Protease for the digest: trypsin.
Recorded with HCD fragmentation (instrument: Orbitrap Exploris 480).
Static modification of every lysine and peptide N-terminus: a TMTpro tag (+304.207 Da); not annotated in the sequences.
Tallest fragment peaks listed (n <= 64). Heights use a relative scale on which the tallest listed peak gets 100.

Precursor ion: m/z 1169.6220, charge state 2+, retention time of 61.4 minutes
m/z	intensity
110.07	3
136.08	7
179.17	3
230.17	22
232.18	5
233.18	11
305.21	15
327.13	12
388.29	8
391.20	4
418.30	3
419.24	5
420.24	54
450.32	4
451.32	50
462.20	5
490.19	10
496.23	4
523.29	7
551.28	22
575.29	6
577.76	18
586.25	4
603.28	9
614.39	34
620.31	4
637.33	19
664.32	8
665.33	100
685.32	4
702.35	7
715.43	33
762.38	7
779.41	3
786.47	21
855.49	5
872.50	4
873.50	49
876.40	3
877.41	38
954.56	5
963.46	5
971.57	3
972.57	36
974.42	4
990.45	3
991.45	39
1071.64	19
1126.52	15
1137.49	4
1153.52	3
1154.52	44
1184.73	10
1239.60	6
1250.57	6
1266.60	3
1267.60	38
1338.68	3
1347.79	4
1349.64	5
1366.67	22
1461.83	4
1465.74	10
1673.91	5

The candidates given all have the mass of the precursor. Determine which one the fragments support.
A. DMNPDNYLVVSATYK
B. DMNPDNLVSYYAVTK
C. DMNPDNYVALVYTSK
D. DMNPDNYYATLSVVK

A; DMNPDNYLVVSATYK.

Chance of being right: 99%
Peak annotations: 136.08 (immonium Y), 305.21 (intact tag), 327.13 (int NPD), 391.20 (int NYL), 420.24 (b1), 451.32 (y1), 490.19 (int PDNY), 523.29 (a2), 551.28 (b2), 603.28 (int PDNYL), 614.39 (y2), 637.33 (a3), 665.33 (b3), 702.35 (int PDNYLV), 715.43 (y3), 762.38 (b4), 786.47 (y4), 855.49 (y5-H2O), 873.50 (y5), 877.41 (b5), 954.56 (y6-H2O), 963.46 (a6), 972.57 (y6), 974.42 (b6-NH3), 991.45 (b6), 1071.64 (y7), 1126.52 (a7), 1137.49 (b7-NH3), 1154.52 (b7), 1184.73 (y8), 1239.60 (a8), 1250.57 (b8-NH3), 1267.60 (b8), 1338.68 (a9), 1347.79 (y9), 1349.64 (b9-NH3), 1366.67 (b9), 1461.83 (y10), 1465.74 (b10), 1673.91 (y12)